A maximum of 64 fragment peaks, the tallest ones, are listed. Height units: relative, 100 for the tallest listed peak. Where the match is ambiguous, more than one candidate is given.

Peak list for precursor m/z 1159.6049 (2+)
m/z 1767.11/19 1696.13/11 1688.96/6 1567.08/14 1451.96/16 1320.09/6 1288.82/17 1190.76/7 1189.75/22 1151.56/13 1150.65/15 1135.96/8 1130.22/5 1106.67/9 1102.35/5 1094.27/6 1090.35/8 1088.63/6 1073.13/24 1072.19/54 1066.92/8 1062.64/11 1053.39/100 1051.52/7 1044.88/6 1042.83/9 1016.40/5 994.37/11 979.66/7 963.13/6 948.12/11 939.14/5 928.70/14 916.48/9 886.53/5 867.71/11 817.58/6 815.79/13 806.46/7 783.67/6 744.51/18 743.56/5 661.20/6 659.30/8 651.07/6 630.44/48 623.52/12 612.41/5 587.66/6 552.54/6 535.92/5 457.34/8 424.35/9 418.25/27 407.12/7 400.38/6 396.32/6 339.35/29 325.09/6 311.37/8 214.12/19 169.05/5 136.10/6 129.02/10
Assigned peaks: [(418.25, "y(4)"), (630.44, "y(6) +PD"), (744.51, "y(7) +N"), (815.79, "y(8) +A"), (928.70, "y(9) +L"), (1042.83, "y(10) +N"), (1189.75, "y(11) +F"), (1288.82, "y(12) +V"), (1451.96, "y(13) +Y"), (1567.08, "y(14) +D"), (1696.13, "y(15) +E"), (1767.11, "y(16) +A"), (948.12, "y(17)++ +K"), (1053.39, "y(19)++ +PL"), (214.12, "b(2) +VN"), (311.37, "b(3) +P"), (424.35, "b(4) +L"), (552.54, "b(5) +K"), (623.52, "b(6) +A"), (867.71, "b(8) +ED"), (1688.96, "b(15)"), (979.66, "b(18)++ +PDG"), (400.38, "y(4)-H2O"), (612.41, "y(6)-H2O"), (939.14, "y(17)-H2O++"), (396.32, "a(4)"), (1150.65, "prec-H2O++"), (136.10, "imm. Y"), (1190.76, "y(11) isotope")]
Assignment: VNPLKAEDYVFNLANPDGTIK
P(correct): 99%
Modified residues: none; Molecular formula: C105H164N26O33; Calculated mass: 2317.1954 Da; Intensity explained: 58%; Measured neutral mass: 2317.195 Da

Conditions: Organism(s): Methylorubrum extorquens PA1. Sample conditions: strain: PA1; material: bacterial cells. The protease used was trypsin. Measured on Orbitrap Fusion (HCD). MS2 resolution: low (0.5 m/z tolerance).